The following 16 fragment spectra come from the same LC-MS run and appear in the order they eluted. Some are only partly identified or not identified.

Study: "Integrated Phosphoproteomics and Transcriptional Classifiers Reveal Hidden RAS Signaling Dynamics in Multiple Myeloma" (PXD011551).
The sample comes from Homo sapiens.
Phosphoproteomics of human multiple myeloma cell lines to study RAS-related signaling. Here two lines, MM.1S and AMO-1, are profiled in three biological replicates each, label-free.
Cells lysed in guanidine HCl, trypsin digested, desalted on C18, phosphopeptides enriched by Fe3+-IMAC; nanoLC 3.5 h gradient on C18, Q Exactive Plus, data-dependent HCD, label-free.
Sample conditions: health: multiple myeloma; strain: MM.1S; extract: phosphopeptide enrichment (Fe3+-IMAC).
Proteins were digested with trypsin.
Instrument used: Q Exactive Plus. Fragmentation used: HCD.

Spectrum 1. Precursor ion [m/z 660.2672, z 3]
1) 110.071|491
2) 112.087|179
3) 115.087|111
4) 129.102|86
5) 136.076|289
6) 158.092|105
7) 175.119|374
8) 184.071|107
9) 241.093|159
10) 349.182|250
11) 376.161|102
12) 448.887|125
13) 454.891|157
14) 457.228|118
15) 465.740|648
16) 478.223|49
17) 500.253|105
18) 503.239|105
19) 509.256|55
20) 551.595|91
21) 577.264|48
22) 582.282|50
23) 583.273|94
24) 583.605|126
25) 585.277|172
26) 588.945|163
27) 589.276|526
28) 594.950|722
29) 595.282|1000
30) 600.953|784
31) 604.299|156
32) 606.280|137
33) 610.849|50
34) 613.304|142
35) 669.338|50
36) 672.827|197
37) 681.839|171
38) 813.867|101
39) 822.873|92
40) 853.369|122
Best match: GGS(ph)GYHSRS(ph)PARQESSR
Confidence: 40%
Other candidates: GGSGYHS(ph)RS(ph)PARQESSR (prob. 25%); GGSGY(ph)HSRS(ph)PARQESSR (prob. 15%); GGS(ph)GYHS(ph)RSPARQESSR (prob. 10%)
Localization is not certain.
Fragment ions under the best match:
* 110.071 = immonium H
* 112.087 = immonium R-NH3
* 136.076 = immonium Y
* 158.092 = y1-NH3
* 175.119 = y1
* 184.071 = b3-H3PO4
* 241.093 = b4-H3PO4
* 349.182 = y3
* 457.228 = y8-NH3^2
* 465.740 = y8^2
* 478.223 = y4
* 500.253 = y9-H3PO4^2
* 606.280 = y5

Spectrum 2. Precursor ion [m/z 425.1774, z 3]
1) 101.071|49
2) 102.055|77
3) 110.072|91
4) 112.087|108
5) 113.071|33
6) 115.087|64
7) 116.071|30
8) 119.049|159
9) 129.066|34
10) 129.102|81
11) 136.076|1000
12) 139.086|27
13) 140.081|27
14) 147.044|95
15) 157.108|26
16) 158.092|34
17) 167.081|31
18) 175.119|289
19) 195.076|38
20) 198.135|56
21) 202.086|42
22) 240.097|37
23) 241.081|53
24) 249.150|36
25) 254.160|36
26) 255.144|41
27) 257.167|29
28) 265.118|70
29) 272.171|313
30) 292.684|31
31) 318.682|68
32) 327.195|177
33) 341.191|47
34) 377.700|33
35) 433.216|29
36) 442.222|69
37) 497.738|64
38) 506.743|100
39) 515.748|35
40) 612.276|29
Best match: YEEQERS(ph)PR
Confidence: 85%
Other candidates: none close
Precursor mass error: -2.5 ppm; Intensity explained: 63%; Bond coverage: 2 of 8
Fragment ions:
* 101.071 = immonium Q
* 102.055 = immonium E
* 112.087 = immonium R-NH3
* 136.076 = immonium Y
* 157.108 = y1-H2O
* 158.092 = y1-NH3
* 175.119 = y1
* 249.150 = y4-H3PO4^2
* 254.160 = y2-H2O
* 255.144 = y2-NH3
* 265.118 = a2
* 272.171 = y2
* 341.191 = y3-H3PO4
* 377.700 = y6-H3PO4^2
* 442.222 = y7-H3PO4^2
* 506.743 = y8-H3PO4^2

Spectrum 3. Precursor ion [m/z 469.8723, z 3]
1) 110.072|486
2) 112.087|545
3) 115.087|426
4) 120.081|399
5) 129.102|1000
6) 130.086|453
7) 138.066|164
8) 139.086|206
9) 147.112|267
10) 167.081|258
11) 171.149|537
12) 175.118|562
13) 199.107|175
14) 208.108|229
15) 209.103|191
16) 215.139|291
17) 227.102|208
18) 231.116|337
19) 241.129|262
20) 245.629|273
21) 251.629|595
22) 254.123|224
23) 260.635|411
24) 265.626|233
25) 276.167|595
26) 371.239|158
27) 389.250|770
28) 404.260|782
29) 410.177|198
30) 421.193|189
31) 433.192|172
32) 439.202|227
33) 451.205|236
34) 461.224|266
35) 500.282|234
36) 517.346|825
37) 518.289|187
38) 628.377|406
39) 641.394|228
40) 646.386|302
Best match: SSRS(ph)S(ph)PELTRK
Confidence: 45%
Other candidates: S(ph)SRSS(ph)PELTRK (prob. 20%); SS(ph)RSS(ph)PELTRK (prob. 15%)
Localization is not certain.
Fragment ions under the best match:
* 112.087 = immonium R-NH3
* 129.102 = y1-H2O
* 130.086 = y1-NH3
* 147.112 = y1
* 371.239 = internal LTR
* 404.260 = y3
* 500.282 = internal ELTR
* 517.346 = y4
* 628.377 = y5-H2O
* 646.386 = y5

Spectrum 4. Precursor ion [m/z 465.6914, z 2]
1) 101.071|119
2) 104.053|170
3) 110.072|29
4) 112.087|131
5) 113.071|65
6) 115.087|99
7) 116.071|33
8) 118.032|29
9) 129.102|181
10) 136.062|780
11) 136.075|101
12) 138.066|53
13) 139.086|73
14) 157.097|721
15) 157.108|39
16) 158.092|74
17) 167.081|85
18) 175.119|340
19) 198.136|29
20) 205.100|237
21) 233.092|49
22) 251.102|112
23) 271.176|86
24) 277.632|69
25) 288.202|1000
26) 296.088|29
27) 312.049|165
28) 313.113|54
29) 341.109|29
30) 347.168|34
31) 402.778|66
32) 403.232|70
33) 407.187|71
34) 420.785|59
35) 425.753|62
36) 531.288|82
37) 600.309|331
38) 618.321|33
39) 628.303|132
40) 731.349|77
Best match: TMS(ph)QDLR
Confidence: 95%
Other candidates: none close
Precursor mass error: +0.5 ppm; Intensity explained: 46%; Bond coverage: 4 of 6; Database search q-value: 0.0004
Fragment ions:
* 101.071 = immonium Q
* 104.053 = immonium M
* 112.087 = immonium R-NH3
* 157.108 = y1-H2O
* 158.092 = y1-NH3
* 175.119 = y1
* 205.100 = a2
* 271.176 = y2-NH3
* 288.202 = y2
* 403.232 = y3
* 531.288 = y4
* 600.309 = y5-H3PO4
* 731.349 = y6-H3PO4

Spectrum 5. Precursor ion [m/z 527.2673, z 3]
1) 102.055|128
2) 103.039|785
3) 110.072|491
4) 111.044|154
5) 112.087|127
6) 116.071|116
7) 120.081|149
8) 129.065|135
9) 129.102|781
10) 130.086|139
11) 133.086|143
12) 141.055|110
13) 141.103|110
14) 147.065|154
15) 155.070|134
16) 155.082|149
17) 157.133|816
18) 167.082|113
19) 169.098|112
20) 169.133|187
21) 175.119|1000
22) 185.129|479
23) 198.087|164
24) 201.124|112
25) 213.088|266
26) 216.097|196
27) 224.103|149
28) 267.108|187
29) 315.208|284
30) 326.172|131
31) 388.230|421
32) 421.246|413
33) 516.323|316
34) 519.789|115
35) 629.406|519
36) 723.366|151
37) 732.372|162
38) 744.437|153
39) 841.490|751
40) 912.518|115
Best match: LAT(ph)NTSAPDLKNVR
Confidence: 35%
Other candidates: LATNTS(ph)APDLKNVR (prob. 30%); LATNT(ph)SAPDLKNVR (prob. 30%)
Localization is not certain.
Fragment ions under the best match:
* 112.087 = immonium R-NH3
* 141.103 = internal AP-CO
* 157.133 = a2
* 169.098 = internal AP
* 175.119 = y1
* 185.129 = b2
* 198.087 = internal NT-H2O
* 213.088 = internal PD
* 216.097 = internal NT
* 315.208 = y5^2
* 326.172 = internal PDL
* 388.230 = y3
* 421.246 = y7^2
* 516.323 = y4
* 629.406 = y5
* 744.437 = y6
* 841.490 = y7
* 912.518 = y8

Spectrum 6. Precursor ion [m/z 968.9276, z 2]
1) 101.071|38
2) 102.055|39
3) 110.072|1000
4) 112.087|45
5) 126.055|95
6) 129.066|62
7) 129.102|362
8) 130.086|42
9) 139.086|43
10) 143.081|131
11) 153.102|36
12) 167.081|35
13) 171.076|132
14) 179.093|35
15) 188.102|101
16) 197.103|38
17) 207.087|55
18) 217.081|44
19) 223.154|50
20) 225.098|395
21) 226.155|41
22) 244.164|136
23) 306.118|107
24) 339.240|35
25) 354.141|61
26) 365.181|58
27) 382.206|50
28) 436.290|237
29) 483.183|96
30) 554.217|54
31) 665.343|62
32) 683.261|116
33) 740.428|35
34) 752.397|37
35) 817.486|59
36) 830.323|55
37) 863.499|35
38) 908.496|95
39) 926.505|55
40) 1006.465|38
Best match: HSEEAEFTPPLKC(cam)S(ph)PK
Confidence: 60%
Other candidates: HSEEAEFT(ph)PPLKC(cam)SPK (prob. 35%)
Localization is not certain.
Fragment ions under the best match:
* 102.055 = immonium E
* 110.072 = immonium H
* 129.102 = y1-H2O
* 130.086 = y1-NH3
* 197.103 = a2
* 207.087 = b2-H2O
* 217.081 = internal SE
* 225.098 = b2
* 226.155 = y2-H2O
* 244.164 = y2
* 339.240 = internal PLK
* 354.141 = b3
* 436.290 = internal PPLK
* 483.183 = b4
* 554.217 = b5
* 683.261 = b6
* 830.323 = b7
* 908.496 = y8-H3PO4
* 1006.465 = y8

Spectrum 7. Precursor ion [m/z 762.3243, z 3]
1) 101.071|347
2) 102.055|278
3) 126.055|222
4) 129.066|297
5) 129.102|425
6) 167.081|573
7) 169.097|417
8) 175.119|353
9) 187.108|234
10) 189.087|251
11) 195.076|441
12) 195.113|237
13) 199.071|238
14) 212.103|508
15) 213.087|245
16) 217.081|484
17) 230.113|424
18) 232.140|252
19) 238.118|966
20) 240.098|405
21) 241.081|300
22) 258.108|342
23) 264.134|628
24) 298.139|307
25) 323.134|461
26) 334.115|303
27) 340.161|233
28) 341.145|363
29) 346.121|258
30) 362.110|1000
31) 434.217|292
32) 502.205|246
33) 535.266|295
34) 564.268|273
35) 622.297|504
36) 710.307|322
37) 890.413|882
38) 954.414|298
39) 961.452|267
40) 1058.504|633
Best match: VSEEQTQPPS(ph)PAGAGM(ox)STAMGR
Confidence: 75%
Other candidates: VSEEQT(ph)QPPSPAGAGM(ox)STAMGR (prob. 10%)
Localization is not certain.
Fragment ions under the best match:
* 101.071 = immonium Q
* 102.055 = immonium E
* 169.097 = b2-H2O
* 175.119 = y1
* 187.108 = b2
* 232.140 = y2
* 298.139 = b3-H2O
* 434.217 = y4
* 535.266 = y5
* 622.297 = y6
* 890.413 = y10-CH4SO
* 954.414 = y10
* 961.452 = y11-CH4SO
* 1058.504 = y12-CH4SO

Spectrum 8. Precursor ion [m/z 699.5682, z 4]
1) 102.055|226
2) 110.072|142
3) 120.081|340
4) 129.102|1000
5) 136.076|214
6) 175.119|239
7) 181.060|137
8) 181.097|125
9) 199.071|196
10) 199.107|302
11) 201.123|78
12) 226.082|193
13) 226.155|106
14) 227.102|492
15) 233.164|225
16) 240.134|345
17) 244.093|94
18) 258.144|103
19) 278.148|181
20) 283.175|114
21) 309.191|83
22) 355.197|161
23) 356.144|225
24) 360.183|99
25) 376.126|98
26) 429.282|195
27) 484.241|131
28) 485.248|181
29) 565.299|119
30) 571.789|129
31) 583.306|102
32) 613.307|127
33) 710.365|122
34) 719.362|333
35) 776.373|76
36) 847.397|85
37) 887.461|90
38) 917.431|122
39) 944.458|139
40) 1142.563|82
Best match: ENPEEKVPEKPPT(ph)PKES(ph)PHFYR
Confidence: 90%
Other candidates: none close
Precursor mass error: +1.1 ppm; Intensity explained: 41%; Bond coverage: 4 of 21; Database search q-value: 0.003
Fragment ions:
* 102.055 = a1
* 110.072 = immonium H
* 120.081 = immonium F
* 136.076 = immonium Y
* 175.119 = y1
* 226.082 = b2-H2O
* 244.093 = b2
* 355.197 = internal PEK
* 356.144 = internal PEE
* 360.183 = y5^2
* 376.126 = internal PPT(ph)
* 484.241 = internal PEEK
* 485.248 = y3
* 571.789 = y9-H3PO4^2
* 583.306 = internal PEEKV
* 719.362 = y5
* 917.431 = y7-H3PO4
* 1142.563 = y9-H3PO4

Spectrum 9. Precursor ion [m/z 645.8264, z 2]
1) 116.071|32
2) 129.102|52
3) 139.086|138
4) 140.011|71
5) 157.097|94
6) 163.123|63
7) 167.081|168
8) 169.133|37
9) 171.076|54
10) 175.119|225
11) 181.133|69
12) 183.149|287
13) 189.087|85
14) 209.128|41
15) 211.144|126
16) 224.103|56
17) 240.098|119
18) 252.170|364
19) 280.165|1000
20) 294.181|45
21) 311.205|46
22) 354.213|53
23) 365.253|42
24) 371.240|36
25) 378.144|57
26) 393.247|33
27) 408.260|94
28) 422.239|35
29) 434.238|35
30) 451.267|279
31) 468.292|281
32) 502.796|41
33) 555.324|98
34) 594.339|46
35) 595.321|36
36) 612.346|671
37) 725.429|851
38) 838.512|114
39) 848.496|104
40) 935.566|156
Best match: STS(ph)PIIGSPPVR
Confidence: 98%
Other candidates: none close
Precursor mass error: +0.1 ppm; Intensity explained: 57%; Bond coverage: 9 of 11; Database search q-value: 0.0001
Fragment ions:
* 171.076 = b2-H2O
* 175.119 = y1
* 183.149 = internal PI-CO
* 189.087 = b2
* 211.144 = internal PI
* 294.181 = internal PPV
* 354.213 = y3-NH3
* 371.240 = y3
* 378.144 = internal S(ph)PI
* 451.267 = y4-NH3
* 468.292 = y4
* 502.796 = y10-H3PO4^2
* 555.324 = y5
* 594.339 = y6-H2O
* 595.321 = y6-NH3
* 612.346 = y6
* 725.429 = y7
* 838.512 = y8
* 935.566 = y9

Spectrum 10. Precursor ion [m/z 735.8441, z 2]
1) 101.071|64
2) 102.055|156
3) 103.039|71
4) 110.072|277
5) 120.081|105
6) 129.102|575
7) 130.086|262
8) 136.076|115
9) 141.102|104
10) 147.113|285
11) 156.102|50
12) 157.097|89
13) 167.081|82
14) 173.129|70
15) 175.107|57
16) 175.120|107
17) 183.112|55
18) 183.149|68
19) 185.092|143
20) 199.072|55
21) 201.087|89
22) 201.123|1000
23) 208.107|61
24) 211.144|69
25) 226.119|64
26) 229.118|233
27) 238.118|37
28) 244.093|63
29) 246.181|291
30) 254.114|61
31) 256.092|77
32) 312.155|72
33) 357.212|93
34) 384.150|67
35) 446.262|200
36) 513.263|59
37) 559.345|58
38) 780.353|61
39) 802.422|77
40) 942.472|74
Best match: DITTS(ph)ADQIAEVK
Confidence: 35%
Other candidates: DIT(ph)TSADQIAEVK (prob. 30%); DITT(ph)SADQIAEVK (prob. 25%)
Localization is not certain.
Fragment ions under the best match:
* 101.071 = immonium Q
* 102.055 = immonium E
* 129.102 = y1-H2O
* 130.086 = y1-NH3
* 147.113 = y1
* 201.087 = internal AE
* 201.123 = a2
* 229.118 = b2
* 244.093 = internal DQ
* 246.181 = y2
* 312.155 = b3-H2O
* 357.212 = y3-H2O
* 446.262 = y4
* 559.345 = y5

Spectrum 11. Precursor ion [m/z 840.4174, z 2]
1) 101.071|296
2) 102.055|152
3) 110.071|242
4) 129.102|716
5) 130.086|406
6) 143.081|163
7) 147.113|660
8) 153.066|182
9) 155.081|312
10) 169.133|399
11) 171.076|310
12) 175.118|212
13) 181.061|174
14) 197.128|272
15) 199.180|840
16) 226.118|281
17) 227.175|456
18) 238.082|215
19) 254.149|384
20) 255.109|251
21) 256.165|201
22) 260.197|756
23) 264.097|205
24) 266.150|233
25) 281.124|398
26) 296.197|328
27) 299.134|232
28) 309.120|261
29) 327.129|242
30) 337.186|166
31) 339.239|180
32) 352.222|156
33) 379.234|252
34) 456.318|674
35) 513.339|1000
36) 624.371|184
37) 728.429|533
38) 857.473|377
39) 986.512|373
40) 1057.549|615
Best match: LLS(ph)TQAEESQGPVLK
Confidence: 80%
Other candidates: LLST(ph)QAEESQGPVLK (prob. 15%)
Localization is not certain.
Fragment ions under the best match:
* 101.071 = immonium Q
* 102.055 = immonium E
* 129.102 = y1-H2O
* 130.086 = y1-NH3
* 147.113 = y1
* 155.081 = internal GP
* 169.133 = internal PV-CO
* 197.128 = internal PV
* 199.180 = a2
* 227.175 = b2
* 254.149 = internal GPV
* 260.197 = y2
* 296.197 = b3-H3PO4
* 456.318 = y4
* 513.339 = y5
* 624.371 = y6-NH3
* 728.429 = y7
* 857.473 = y8
* 986.512 = y9
* 1057.549 = y10

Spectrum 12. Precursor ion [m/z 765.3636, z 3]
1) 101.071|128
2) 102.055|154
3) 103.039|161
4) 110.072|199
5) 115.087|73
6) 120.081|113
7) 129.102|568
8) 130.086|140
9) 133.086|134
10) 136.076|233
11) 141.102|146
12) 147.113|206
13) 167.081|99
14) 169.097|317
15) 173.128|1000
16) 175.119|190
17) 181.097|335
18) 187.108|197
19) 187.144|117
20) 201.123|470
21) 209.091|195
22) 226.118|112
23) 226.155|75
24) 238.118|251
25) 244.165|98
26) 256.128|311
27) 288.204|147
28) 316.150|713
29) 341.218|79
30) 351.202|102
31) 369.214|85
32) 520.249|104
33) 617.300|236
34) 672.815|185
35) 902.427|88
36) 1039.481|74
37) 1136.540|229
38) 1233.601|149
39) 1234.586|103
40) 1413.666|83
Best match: TVDVPASLPT(ph)PPHNNQEELR
Confidence: 65%
Other candidates: TVDVPAS(ph)LPTPPHNNQEELR (prob. 25%)
Localization is not certain.
Fragment ions under the best match:
* 101.071 = immonium Q
* 102.055 = immonium E
* 110.072 = immonium H
* 141.102 = internal PA-CO
* 169.097 = internal PA
* 173.128 = a2
* 175.119 = y1
* 201.123 = b2
* 238.118 = internal PAS-H2O
* 256.128 = internal PAS
* 288.204 = y2
* 316.150 = b3
* 369.214 = internal PASL
* 520.249 = y8^2
* 617.300 = y10^2
* 902.427 = y7
* 1039.481 = y8
* 1136.540 = y9
* 1233.601 = y10
* 1413.666 = y12-H3PO4

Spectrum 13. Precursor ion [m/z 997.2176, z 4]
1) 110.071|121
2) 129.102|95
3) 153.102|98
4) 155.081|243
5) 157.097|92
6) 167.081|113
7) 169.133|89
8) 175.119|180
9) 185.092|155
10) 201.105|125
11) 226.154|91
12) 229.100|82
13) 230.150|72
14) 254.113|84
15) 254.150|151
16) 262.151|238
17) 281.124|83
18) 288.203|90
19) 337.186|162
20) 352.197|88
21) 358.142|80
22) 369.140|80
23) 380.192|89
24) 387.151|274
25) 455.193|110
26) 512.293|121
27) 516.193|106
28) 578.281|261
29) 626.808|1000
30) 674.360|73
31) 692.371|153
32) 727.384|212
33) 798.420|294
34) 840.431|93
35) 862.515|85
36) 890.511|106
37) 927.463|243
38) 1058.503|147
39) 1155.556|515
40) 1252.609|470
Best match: NS(ph)PVTKT(ph)PPRDLPTIPGVTSPSSDEPPMEASQSHLR
Confidence: 40%
Other candidates: NS(ph)PVTKTPPRDLPT(ph)IPGVTSPSSDEPPMEASQSHLR (prob. 10%); NS(ph)PVTKTPPRDLPTIPGVTS(ph)PSSDEPPMEASQSHLR (prob. 10%); NS(ph)PVT(ph)KTPPRDLPTIPGVTSPSSDEPPMEASQSHLR (prob. 10%)
Localization is not certain.
Fragment ions under the best match:
* 110.071 = immonium H
* 129.102 = internal GV-CO
* 155.081 = internal PG
* 157.097 = internal GV
* 167.081 = internal SP-H2O
* 175.119 = y1
* 185.092 = internal SP
* 201.105 = internal PM-CO
* 229.100 = internal PM
* 230.150 = internal TK
* 254.150 = internal PGV
* 281.124 = b3-H3PO4
* 288.203 = y2
* 358.142 = internal PME
* 380.192 = b4-H3PO4
* 387.151 = internal PSSD
* 455.193 = internal EPPM
* 512.293 = y4
* 516.193 = internal PSSDE
* 578.281 = y10^2
* 626.808 = y11^2
* 727.384 = y6
* 798.420 = y7
* 840.431 = b15-H3PO4^2
* 927.463 = y8
* 1058.503 = y9
* 1155.556 = y10
* 1252.609 = y11

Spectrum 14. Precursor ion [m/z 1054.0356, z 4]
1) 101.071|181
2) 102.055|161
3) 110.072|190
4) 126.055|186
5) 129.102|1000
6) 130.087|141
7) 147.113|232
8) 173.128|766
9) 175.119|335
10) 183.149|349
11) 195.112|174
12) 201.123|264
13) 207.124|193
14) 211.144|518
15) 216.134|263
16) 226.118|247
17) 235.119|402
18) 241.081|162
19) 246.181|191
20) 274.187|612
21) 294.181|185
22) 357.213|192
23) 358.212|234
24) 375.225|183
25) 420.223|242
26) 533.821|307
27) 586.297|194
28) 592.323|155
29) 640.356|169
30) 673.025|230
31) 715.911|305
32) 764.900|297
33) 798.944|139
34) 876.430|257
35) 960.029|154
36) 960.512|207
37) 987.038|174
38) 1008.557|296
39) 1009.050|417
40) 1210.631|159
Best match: TVPLFPHPPVPSLSTSESKPPPQPS(ph)PPTS(ph)PVRTPLEVR
Confidence: 15%
Other candidates: TVPLFPHPPVPSLSTSES(ph)KPPPQPSPPTS(ph)PVRTPLEVR (prob. 10%); TVPLFPHPPVPS(ph)LSTSESKPPPQPSPPTS(ph)PVRTPLEVR (prob. 5%); TVPLFPHPPVPSLS(ph)TSESKPPPQPSPPTS(ph)PVRTPLEVR (prob. 5%)
Localization is not certain.
Fragment ions under the best match:
* 101.071 = immonium Q
* 102.055 = immonium E
* 110.072 = immonium H
* 173.128 = a2
* 175.119 = y1
* 201.123 = b2
* 274.187 = y2
* 294.181 = internal PPV
* 358.212 = internal PLF
* 420.223 = internal PPPQ
* 533.821 = y9^2
* 592.323 = internal PLFPH
* 715.911 = y13-H3PO4^2
* 764.900 = y13^2

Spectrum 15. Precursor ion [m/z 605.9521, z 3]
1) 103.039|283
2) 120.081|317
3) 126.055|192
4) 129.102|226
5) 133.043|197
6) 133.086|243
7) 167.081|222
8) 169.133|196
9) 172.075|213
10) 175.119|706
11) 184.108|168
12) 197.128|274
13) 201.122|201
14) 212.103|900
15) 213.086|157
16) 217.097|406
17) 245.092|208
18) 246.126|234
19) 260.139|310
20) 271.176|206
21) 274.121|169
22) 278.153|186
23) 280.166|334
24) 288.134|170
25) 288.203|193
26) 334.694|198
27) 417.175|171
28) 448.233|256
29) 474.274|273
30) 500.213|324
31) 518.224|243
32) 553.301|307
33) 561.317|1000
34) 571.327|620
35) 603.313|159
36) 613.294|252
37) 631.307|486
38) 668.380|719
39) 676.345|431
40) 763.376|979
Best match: AS(ph)FETLPNISDLC(cam)LR
Confidence: 65%
Other candidates: ASFET(ph)LPNISDLC(cam)LR (prob. 30%)
Localization is not certain.
Fragment ions under the best match:
* 120.081 = immonium F
* 133.043 = immonium C(cam)
* 175.119 = y1
* 271.176 = y2-NH3
* 288.134 = b3-H3PO4
* 288.203 = y2
* 417.175 = b4-H3PO4
* 448.233 = y3
* 518.224 = b5-H3PO4
* 561.317 = y4
* 631.307 = b6-H3PO4
* 676.345 = y5
* 763.376 = y6

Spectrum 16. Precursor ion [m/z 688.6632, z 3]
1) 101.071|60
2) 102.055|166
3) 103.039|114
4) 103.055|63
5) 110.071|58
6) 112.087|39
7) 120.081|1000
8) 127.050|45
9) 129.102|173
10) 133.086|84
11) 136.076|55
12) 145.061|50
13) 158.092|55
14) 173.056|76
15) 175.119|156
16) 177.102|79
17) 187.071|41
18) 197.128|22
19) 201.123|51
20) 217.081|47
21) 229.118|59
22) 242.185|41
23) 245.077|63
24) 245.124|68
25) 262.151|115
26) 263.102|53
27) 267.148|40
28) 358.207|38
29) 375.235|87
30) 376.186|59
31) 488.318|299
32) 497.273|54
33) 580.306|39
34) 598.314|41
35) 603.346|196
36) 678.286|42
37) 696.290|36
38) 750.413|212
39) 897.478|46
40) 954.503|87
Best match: KIS(ph)ADTIGDEGFFDLLSR
Confidence: 95%
Other candidates: none close
Precursor mass error: +3.2 ppm; Intensity explained: 80%; Bond coverage: 10 of 17; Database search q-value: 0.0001
Fragment ions:
* 102.055 = immonium E
* 112.087 = immonium R-NH3
* 120.081 = immonium F
* 145.061 = internal GD-CO
* 158.092 = y1-NH3
* 173.056 = internal GD
* 175.119 = y1
* 187.071 = internal AD
* 201.123 = internal LS
* 217.081 = internal DT
* 229.118 = internal DL
* 242.185 = b2
* 245.077 = internal DE
* 245.124 = y2-NH3
* 262.151 = y2
* 263.102 = internal FD
* 358.207 = y3-NH3
* 375.235 = y3
* 376.186 = internal FDL
* 488.318 = y4
* 497.273 = b5-H3PO4
* 598.314 = b6-H3PO4
* 603.346 = y5
* 678.286 = b6-H2O
* 696.290 = b6
* 750.413 = y6
* 897.478 = y7
* 954.503 = y8